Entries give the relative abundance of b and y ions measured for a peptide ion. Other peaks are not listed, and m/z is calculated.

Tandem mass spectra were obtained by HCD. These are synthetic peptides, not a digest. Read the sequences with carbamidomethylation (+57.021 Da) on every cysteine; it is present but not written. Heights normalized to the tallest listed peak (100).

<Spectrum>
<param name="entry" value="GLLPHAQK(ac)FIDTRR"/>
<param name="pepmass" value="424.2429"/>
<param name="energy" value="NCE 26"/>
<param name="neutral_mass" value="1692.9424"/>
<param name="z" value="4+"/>
<peak_list>
  <p mass="171.113" RelativeIntensity="13" annotation="b2"/>
  <p mass="175.119" RelativeIntensity="4" annotation="y1"/>
  <p mass="216.638" RelativeIntensity="27" annotation="y3(2+)"/>
  <p mass="284.197" RelativeIntensity="2" annotation="b3"/>
  <p mass="404.227" RelativeIntensity="2" annotation="y6(2+)"/>
  <p mass="432.268" RelativeIntensity="3" annotation="y3"/>
  <p mass="438.574" RelativeIntensity="95" annotation="y10(3+)"/>
  <p mass="470.925" RelativeIntensity="100" annotation="y11(3+)"/>
  <p mass="489.280" RelativeIntensity="3" annotation="y7(2+)"/>
  <p mass="508.620" RelativeIntensity="25" annotation="y12(3+)"/>
  <p mass="547.295" RelativeIntensity="1" annotation="y4"/>
  <p mass="553.309" RelativeIntensity="8" annotation="y8(2+)"/>
  <p mass="588.828" RelativeIntensity="56" annotation="y9(2+)"/>
  <p mass="657.357" RelativeIntensity="39" annotation="y10(2+)"/>
  <p mass="705.884" RelativeIntensity="9" annotation="y11(2+)"/>
</peak_list>
</Spectrum>

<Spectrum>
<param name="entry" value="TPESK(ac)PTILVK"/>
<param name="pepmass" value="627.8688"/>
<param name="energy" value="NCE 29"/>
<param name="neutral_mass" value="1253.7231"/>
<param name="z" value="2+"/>
<peak_list>
  <p mass="147.113" RelativeIntensity="33" annotation="y1"/>
  <p mass="199.108" RelativeIntensity="26" annotation="b2"/>
  <p mass="246.181" RelativeIntensity="16" annotation="y2"/>
  <p mass="328.150" RelativeIntensity="15" annotation="b3"/>
  <p mass="359.265" RelativeIntensity="11" annotation="y3"/>
  <p mass="415.182" RelativeIntensity="4" annotation="b4"/>
  <p mass="577.345" RelativeIntensity="100" annotation="y10(2+)"/>
  <p mass="585.288" RelativeIntensity="17" annotation="b5"/>
  <p mass="670.450" RelativeIntensity="87" annotation="y6"/>
  <p mass="840.555" RelativeIntensity="20" annotation="y7"/>
  <p mass="896.472" RelativeIntensity="13" annotation="b8"/>
  <p mass="927.587" RelativeIntensity="39" annotation="y8"/>
  <p mass="1009.556" RelativeIntensity="13" annotation="b9"/>
  <p mass="1056.630" RelativeIntensity="27" annotation="y9"/>
</peak_list>
</Spectrum>

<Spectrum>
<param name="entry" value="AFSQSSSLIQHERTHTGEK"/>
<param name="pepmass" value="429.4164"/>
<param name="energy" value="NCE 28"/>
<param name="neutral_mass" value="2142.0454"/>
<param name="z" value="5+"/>
<peak_list>
  <p mass="147.113" RelativeIntensity="18" annotation="y1"/>
  <p mass="219.113" RelativeIntensity="31" annotation="b2"/>
  <p mass="306.145" RelativeIntensity="10" annotation="b3"/>
  <p mass="333.177" RelativeIntensity="9" annotation="y3"/>
  <p mass="365.516" RelativeIntensity="3" annotation="y9(3+)"/>
  <p mass="408.202" RelativeIntensity="3" annotation="y10(3+)"/>
  <p mass="414.720" RelativeIntensity="8" annotation="y7(2+)"/>
  <p mass="434.225" RelativeIntensity="19" annotation="y4"/>
  <p mass="445.897" RelativeIntensity="50" annotation="y11(3+)"/>
  <p mass="479.241" RelativeIntensity="11" annotation="y8(2+)"/>
  <p mass="483.592" RelativeIntensity="29" annotation="y12(3+)"/>
  <p mass="512.602" RelativeIntensity="47" annotation="y13(3+)"/>
  <p mass="521.235" RelativeIntensity="7" annotation="b5"/>
  <p mass="541.613" RelativeIntensity="21" annotation="y14(3+)"/>
  <p mass="547.771" RelativeIntensity="67" annotation="y9(2+)"/>
  <p mass="570.624" RelativeIntensity="15" annotation="y15(3+)"/>
  <p mass="571.283" RelativeIntensity="8" annotation="y5"/>
  <p mass="593.796" RelativeIntensity="7" annotation="b11(2+)"/>
  <p mass="604.299" RelativeIntensity="15" annotation="b16(3+)"/>
  <p mass="611.800" RelativeIntensity="70" annotation="y10(2+)"/>
  <p mass="613.310" RelativeIntensity="4" annotation="y16(3+)"/>
  <p mass="668.342" RelativeIntensity="100" annotation="y11(2+)"/>
  <p mass="724.884" RelativeIntensity="29" annotation="y12(2+)"/>
  <p mass="768.400" RelativeIntensity="27" annotation="y13(2+)"/>
  <p mass="811.916" RelativeIntensity="8" annotation="y14(2+)"/>
  <p mass="828.432" RelativeIntensity="3" annotation="y7"/>
  <p mass="855.421" RelativeIntensity="3" annotation="b15(2+)"/>
  <p mass="1094.534" RelativeIntensity="3" annotation="y9"/>
</peak_list>
</Spectrum>

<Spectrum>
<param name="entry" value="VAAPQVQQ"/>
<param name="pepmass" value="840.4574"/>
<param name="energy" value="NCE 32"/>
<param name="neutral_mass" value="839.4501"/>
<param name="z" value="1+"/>
<peak_list>
  <p mass="147.076" RelativeIntensity="8" annotation="y1"/>
  <p mass="171.113" RelativeIntensity="6" annotation="b2"/>
  <p mass="242.150" RelativeIntensity="5" annotation="b3"/>
  <p mass="275.135" RelativeIntensity="17" annotation="y2"/>
  <p mass="339.203" RelativeIntensity="3" annotation="b4"/>
  <p mass="374.203" RelativeIntensity="21" annotation="y3"/>
  <p mass="467.261" RelativeIntensity="25" annotation="b5"/>
  <p mass="502.262" RelativeIntensity="2" annotation="y4"/>
  <p mass="566.330" RelativeIntensity="21" annotation="b6"/>
  <p mass="599.315" RelativeIntensity="100" annotation="y5"/>
  <p mass="670.352" RelativeIntensity="19" annotation="y6"/>
  <p mass="694.388" RelativeIntensity="6" annotation="b7"/>
</peak_list>
</Spectrum>

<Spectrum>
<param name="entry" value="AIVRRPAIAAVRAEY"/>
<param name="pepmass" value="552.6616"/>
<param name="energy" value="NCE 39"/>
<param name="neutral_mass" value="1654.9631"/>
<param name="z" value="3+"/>
<peak_list>
  <p mass="182.081" RelativeIntensity="44" annotation="y1"/>
  <p mass="185.128" RelativeIntensity="43" annotation="b2"/>
  <p mass="284.197" RelativeIntensity="3" annotation="b3"/>
  <p mass="298.703" RelativeIntensity="43" annotation="b5(2+)"/>
  <p mass="311.124" RelativeIntensity="1" annotation="y2"/>
  <p mass="347.230" RelativeIntensity="1" annotation="b6(2+)"/>
  <p mass="382.748" RelativeIntensity="14" annotation="b7(2+)"/>
  <p mass="439.290" RelativeIntensity="6" annotation="b8(2+)"/>
  <p mass="440.298" RelativeIntensity="13" annotation="b4"/>
  <p mass="474.809" RelativeIntensity="17" annotation="b9(2+)"/>
  <p mass="510.327" RelativeIntensity="82" annotation="b10(2+)"/>
  <p mass="538.262" RelativeIntensity="9" annotation="y4"/>
  <p mass="559.861" RelativeIntensity="35" annotation="b11(2+)"/>
  <p mass="596.399" RelativeIntensity="6" annotation="b5"/>
  <p mass="608.844" RelativeIntensity="12" annotation="y11(2+)"/>
  <p mass="637.330" RelativeIntensity="21" annotation="y5"/>
  <p mass="686.894" RelativeIntensity="3" annotation="y12(2+)"/>
  <p mass="708.367" RelativeIntensity="49" annotation="y6"/>
  <p mass="736.428" RelativeIntensity="5" annotation="y13(2+)"/>
  <p mass="779.405" RelativeIntensity="100" annotation="y7"/>
  <p mass="892.489" RelativeIntensity="23" annotation="y8"/>
  <p mass="948.610" RelativeIntensity="1" annotation="b9"/>
  <p mass="963.526" RelativeIntensity="9" annotation="y9"/>
  <p mass="1060.579" RelativeIntensity="31" annotation="y10"/>
</peak_list>
</Spectrum>

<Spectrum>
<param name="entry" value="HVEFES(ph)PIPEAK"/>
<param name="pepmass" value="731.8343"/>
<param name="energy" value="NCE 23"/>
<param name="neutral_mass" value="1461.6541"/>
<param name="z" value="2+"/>
<peak_list>
  <p mass="147.113" RelativeIntensity="15" annotation="y1"/>
  <p mass="218.150" RelativeIntensity="23" annotation="y2"/>
  <p mass="237.135" RelativeIntensity="70" annotation="b2"/>
  <p mass="366.177" RelativeIntensity="12" annotation="b3"/>
  <p mass="444.245" RelativeIntensity="100" annotation="y4"/>
  <p mass="513.246" RelativeIntensity="7" annotation="b4"/>
  <p mass="642.288" RelativeIntensity="13" annotation="b5"/>
  <p mass="654.382" RelativeIntensity="36" annotation="y6"/>
  <p mass="663.305" RelativeIntensity="4" annotation="y11(2+)"/>
  <p mass="821.380" RelativeIntensity="8" annotation="y7"/>
  <p mass="1019.423" RelativeIntensity="55" annotation="b8"/>
  <p mass="1097.491" RelativeIntensity="11" annotation="y9"/>
  <p mass="1226.534" RelativeIntensity="35" annotation="y10"/>
  <p mass="1245.519" RelativeIntensity="11" annotation="b10"/>
  <p mass="1316.556" RelativeIntensity="8" annotation="b11"/>
  <p mass="1325.602" RelativeIntensity="8" annotation="y11"/>
</peak_list>
</Spectrum>

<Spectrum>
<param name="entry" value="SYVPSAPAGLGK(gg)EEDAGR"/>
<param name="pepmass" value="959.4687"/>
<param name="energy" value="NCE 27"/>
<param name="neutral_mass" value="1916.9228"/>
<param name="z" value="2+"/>
<peak_list>
  <p mass="175.119" RelativeIntensity="2" annotation="y1"/>
  <p mass="232.140" RelativeIntensity="1" annotation="y2"/>
  <p mass="251.103" RelativeIntensity="20" annotation="b2"/>
  <p mass="303.178" RelativeIntensity="4" annotation="y3"/>
  <p mass="350.171" RelativeIntensity="6" annotation="b3"/>
  <p mass="418.204" RelativeIntensity="2" annotation="y4"/>
  <p mass="447.224" RelativeIntensity="1" annotation="b4"/>
  <p mass="547.247" RelativeIntensity="2" annotation="y5"/>
  <p mass="605.293" RelativeIntensity="6" annotation="b6"/>
  <p mass="657.326" RelativeIntensity="25" annotation="y12(2+)"/>
  <p mass="676.290" RelativeIntensity="2" annotation="y6"/>
  <p mass="692.844" RelativeIntensity="9" annotation="y13(2+)"/>
  <p mass="736.360" RelativeIntensity="2" annotation="y14(2+)"/>
  <p mass="784.887" RelativeIntensity="100" annotation="y15(2+)"/>
  <p mass="834.421" RelativeIntensity="13" annotation="y16(2+)"/>
  <p mass="918.428" RelativeIntensity="2" annotation="y7"/>
  <p mass="975.449" RelativeIntensity="9" annotation="y8"/>
  <p mass="1088.533" RelativeIntensity="2" annotation="y9"/>
  <p mass="1145.555" RelativeIntensity="6" annotation="y10"/>
  <p mass="1216.592" RelativeIntensity="3" annotation="y11"/>
  <p mass="1313.644" RelativeIntensity="42" annotation="y12"/>
  <p mass="1384.682" RelativeIntensity="3" annotation="y13"/>
  <p mass="1471.714" RelativeIntensity="3" annotation="y14"/>
  <p mass="1568.766" RelativeIntensity="20" annotation="y15"/>
</peak_list>
</Spectrum>

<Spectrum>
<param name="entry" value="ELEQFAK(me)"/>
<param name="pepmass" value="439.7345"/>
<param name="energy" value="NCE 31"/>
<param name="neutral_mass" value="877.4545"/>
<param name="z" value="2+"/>
<peak_list>
  <p mass="161.128" RelativeIntensity="60" annotation="y1"/>
  <p mass="232.166" RelativeIntensity="78" annotation="y2"/>
  <p mass="243.134" RelativeIntensity="9" annotation="b2"/>
  <p mass="254.150" RelativeIntensity="1" annotation="y4(2+)"/>
  <p mass="379.234" RelativeIntensity="86" annotation="y3"/>
  <p mass="507.293" RelativeIntensity="63" annotation="y4"/>
  <p mass="636.335" RelativeIntensity="100" annotation="y5"/>
  <p mass="749.419" RelativeIntensity="9" annotation="y6"/>
</peak_list>
</Spectrum>

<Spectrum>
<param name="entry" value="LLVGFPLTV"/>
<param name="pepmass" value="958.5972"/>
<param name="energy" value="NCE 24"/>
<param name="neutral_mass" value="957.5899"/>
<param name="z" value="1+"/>
<peak_list>
  <p mass="219.134" RelativeIntensity="3" annotation="y2"/>
  <p mass="227.175" RelativeIntensity="1" annotation="b2"/>
  <p mass="326.244" RelativeIntensity="2" annotation="b3"/>
  <p mass="383.265" RelativeIntensity="4" annotation="b4"/>
  <p mass="429.271" RelativeIntensity="100" annotation="y4"/>
  <p mass="530.334" RelativeIntensity="22" annotation="b5"/>
  <p mass="576.339" RelativeIntensity="8" annotation="y5"/>
  <p mass="627.386" RelativeIntensity="9" annotation="b6"/>
  <p mass="633.361" RelativeIntensity="13" annotation="y6"/>
  <p mass="732.429" RelativeIntensity="12" annotation="y7"/>
  <p mass="740.471" RelativeIntensity="15" annotation="b7"/>
  <p mass="841.518" RelativeIntensity="16" annotation="b8"/>
</peak_list>
</Spectrum>

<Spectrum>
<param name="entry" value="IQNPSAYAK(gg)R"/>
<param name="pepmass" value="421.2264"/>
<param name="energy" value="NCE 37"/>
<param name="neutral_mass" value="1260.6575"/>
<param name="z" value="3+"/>
<peak_list>
  <p mass="175.119" RelativeIntensity="49" annotation="y1"/>
  <p mass="242.150" RelativeIntensity="46" annotation="b2"/>
  <p mass="244.651" RelativeIntensity="2" annotation="y3(2+)"/>
  <p mass="326.182" RelativeIntensity="3" annotation="y4(2+)"/>
  <p mass="356.193" RelativeIntensity="43" annotation="b3"/>
  <p mass="417.257" RelativeIntensity="38" annotation="y2"/>
  <p mass="453.246" RelativeIntensity="6" annotation="b4"/>
  <p mass="453.743" RelativeIntensity="3" annotation="y7(2+)"/>
  <p mass="488.294" RelativeIntensity="100" annotation="y3"/>
  <p mass="540.278" RelativeIntensity="2" annotation="b5"/>
  <p mass="611.315" RelativeIntensity="3" annotation="b6"/>
  <p mass="651.357" RelativeIntensity="74" annotation="y4"/>
  <p mass="722.394" RelativeIntensity="47" annotation="y5"/>
  <p mass="809.426" RelativeIntensity="23" annotation="y6"/>
  <p mass="906.479" RelativeIntensity="14" annotation="y7"/>
</peak_list>
</Spectrum>

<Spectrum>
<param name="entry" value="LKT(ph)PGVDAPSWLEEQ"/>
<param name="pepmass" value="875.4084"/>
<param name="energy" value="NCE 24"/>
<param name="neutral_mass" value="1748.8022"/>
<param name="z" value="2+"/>
<peak_list>
  <p mass="147.076" RelativeIntensity="72" annotation="y1"/>
  <p mass="242.186" RelativeIntensity="27" annotation="b2"/>
  <p mass="276.119" RelativeIntensity="58" annotation="y2"/>
  <p mass="405.162" RelativeIntensity="33" annotation="y3"/>
  <p mass="423.200" RelativeIntensity="29" annotation="b3"/>
  <p mass="518.246" RelativeIntensity="34" annotation="y4"/>
  <p mass="616.789" RelativeIntensity="8" annotation="b11(2+)"/>
  <p mass="673.331" RelativeIntensity="15" annotation="b12(2+)"/>
  <p mass="676.343" RelativeIntensity="21" annotation="b6"/>
  <p mass="704.325" RelativeIntensity="23" annotation="y5"/>
  <p mass="737.853" RelativeIntensity="43" annotation="b13(2+)"/>
  <p mass="791.357" RelativeIntensity="53" annotation="y6"/>
  <p mass="802.374" RelativeIntensity="84" annotation="b14(2+)"/>
  <p mass="818.866" RelativeIntensity="12" annotation="y14(2+)"/>
  <p mass="862.407" RelativeIntensity="56" annotation="b8"/>
  <p mass="888.410" RelativeIntensity="100" annotation="y7"/>
  <p mass="959.447" RelativeIntensity="31" annotation="y8"/>
  <p mass="1046.492" RelativeIntensity="16" annotation="b10"/>
  <p mass="1074.474" RelativeIntensity="14" annotation="y9"/>
  <p mass="1232.571" RelativeIntensity="36" annotation="b11"/>
  <p mass="1327.616" RelativeIntensity="46" annotation="y12"/>
  <p mass="1345.655" RelativeIntensity="69" annotation="b12"/>
  <p mass="1474.698" RelativeIntensity="73" annotation="b13"/>
  <p mass="1603.740" RelativeIntensity="36" annotation="b14"/>
</peak_list>
</Spectrum>

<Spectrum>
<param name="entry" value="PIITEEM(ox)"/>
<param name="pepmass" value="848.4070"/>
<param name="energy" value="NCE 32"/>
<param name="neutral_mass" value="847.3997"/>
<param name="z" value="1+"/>
<peak_list>
  <p mass="166.053" RelativeIntensity="22" annotation="y1"/>
  <p mass="211.144" RelativeIntensity="100" annotation="b2"/>
  <p mass="295.096" RelativeIntensity="27" annotation="y2"/>
  <p mass="324.228" RelativeIntensity="40" annotation="b3"/>
  <p mass="424.138" RelativeIntensity="4" annotation="y3"/>
  <p mass="425.276" RelativeIntensity="23" annotation="b4"/>
  <p mass="525.186" RelativeIntensity="22" annotation="y4"/>
  <p mass="554.318" RelativeIntensity="17" annotation="b5"/>
  <p mass="638.270" RelativeIntensity="8" annotation="y5"/>
  <p mass="683.361" RelativeIntensity="13" annotation="b6"/>
</peak_list>
</Spectrum>

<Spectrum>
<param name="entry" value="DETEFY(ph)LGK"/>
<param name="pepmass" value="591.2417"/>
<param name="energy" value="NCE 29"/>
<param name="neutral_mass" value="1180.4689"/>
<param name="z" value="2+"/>
<peak_list>
  <p mass="147.113" RelativeIntensity="33" annotation="y1"/>
  <p mass="204.134" RelativeIntensity="20" annotation="y2"/>
  <p mass="245.077" RelativeIntensity="68" annotation="b2"/>
  <p mass="317.218" RelativeIntensity="23" annotation="y3"/>
  <p mass="346.124" RelativeIntensity="18" annotation="b3"/>
  <p mass="469.207" RelativeIntensity="14" annotation="y7(2+)"/>
  <p mass="475.167" RelativeIntensity="5" annotation="b4"/>
  <p mass="560.248" RelativeIntensity="37" annotation="y4"/>
  <p mass="707.316" RelativeIntensity="100" annotation="y5"/>
  <p mass="836.359" RelativeIntensity="24" annotation="y6"/>
  <p mass="937.407" RelativeIntensity="96" annotation="y7"/>
  <p mass="1066.449" RelativeIntensity="3" annotation="y8"/>
</peak_list>
</Spectrum>

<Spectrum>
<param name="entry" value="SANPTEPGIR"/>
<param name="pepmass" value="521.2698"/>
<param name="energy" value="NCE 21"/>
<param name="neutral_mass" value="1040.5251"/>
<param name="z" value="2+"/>
<peak_list>
  <p mass="159.076" RelativeIntensity="11" annotation="b2"/>
  <p mass="175.119" RelativeIntensity="1" annotation="y1"/>
  <p mass="273.119" RelativeIntensity="21" annotation="b3"/>
  <p mass="370.172" RelativeIntensity="2" annotation="b4"/>
  <p mass="385.214" RelativeIntensity="35" annotation="y7(2+)"/>
  <p mass="442.235" RelativeIntensity="93" annotation="y8(2+)"/>
  <p mass="471.220" RelativeIntensity="2" annotation="b5"/>
  <p mass="477.754" RelativeIntensity="1" annotation="y9(2+)"/>
  <p mass="571.320" RelativeIntensity="5" annotation="y5"/>
  <p mass="600.262" RelativeIntensity="8" annotation="b6"/>
  <p mass="672.367" RelativeIntensity="7" annotation="y6"/>
  <p mass="769.420" RelativeIntensity="100" annotation="y7"/>
  <p mass="867.421" RelativeIntensity="1" annotation="b9"/>
  <p mass="883.463" RelativeIntensity="9" annotation="y8"/>
</peak_list>
</Spectrum>